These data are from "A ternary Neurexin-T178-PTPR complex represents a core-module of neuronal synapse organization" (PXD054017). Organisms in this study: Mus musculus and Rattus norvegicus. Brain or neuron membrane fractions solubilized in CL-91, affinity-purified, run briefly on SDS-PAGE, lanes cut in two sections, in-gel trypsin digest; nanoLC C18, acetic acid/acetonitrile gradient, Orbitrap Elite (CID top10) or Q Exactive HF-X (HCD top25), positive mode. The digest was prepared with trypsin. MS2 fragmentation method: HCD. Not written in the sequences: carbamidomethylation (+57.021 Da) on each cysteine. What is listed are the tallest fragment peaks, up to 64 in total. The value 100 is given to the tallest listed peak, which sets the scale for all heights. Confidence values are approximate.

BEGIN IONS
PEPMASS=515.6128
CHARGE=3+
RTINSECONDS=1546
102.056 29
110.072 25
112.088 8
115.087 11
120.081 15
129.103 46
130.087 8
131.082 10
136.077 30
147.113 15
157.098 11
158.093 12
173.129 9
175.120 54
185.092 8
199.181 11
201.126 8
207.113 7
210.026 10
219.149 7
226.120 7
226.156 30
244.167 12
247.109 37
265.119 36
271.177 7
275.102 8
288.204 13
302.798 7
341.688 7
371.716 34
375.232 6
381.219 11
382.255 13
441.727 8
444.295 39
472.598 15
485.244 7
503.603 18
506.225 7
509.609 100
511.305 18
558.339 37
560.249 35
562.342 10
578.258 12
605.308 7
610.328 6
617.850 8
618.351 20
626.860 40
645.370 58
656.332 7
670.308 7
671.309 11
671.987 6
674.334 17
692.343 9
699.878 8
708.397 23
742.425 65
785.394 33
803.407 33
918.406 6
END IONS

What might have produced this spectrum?
  EYERPKPSNGVLR (almost certain)

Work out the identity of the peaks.
  509.609 precursor-H2O^3
  742.425 y7
  645.370 y6
  175.120 y1
  129.103 int. GV-CO
  626.860 y11^2
  444.295 y4
  558.339 y5
  265.119 a2
  560.249 b4-H2O
  371.716 y7^2
  785.394 b6-H2O
  803.407 b6
  226.156 int. PK
  136.077 imm. Y
  102.056 a1
  708.397 y12^2
  618.351 y11-NH3^2
  511.305 int. ERPK
  472.598 y12^3
  288.204 y2
  382.255 int. RPK
  578.258 b4
  158.093 y1-NH3
  157.098 int. GV
  562.342 y10^2
  441.727 b7-H2O^2
  275.102 b2-H2O
  617.850 y11-H2O^2
  185.092 int. PS
  112.088 imm. R-NH3
  699.878 y12-NH3^2
  485.244 b8-H2O^2
  271.177 y2-NH3
  375.232 y10^3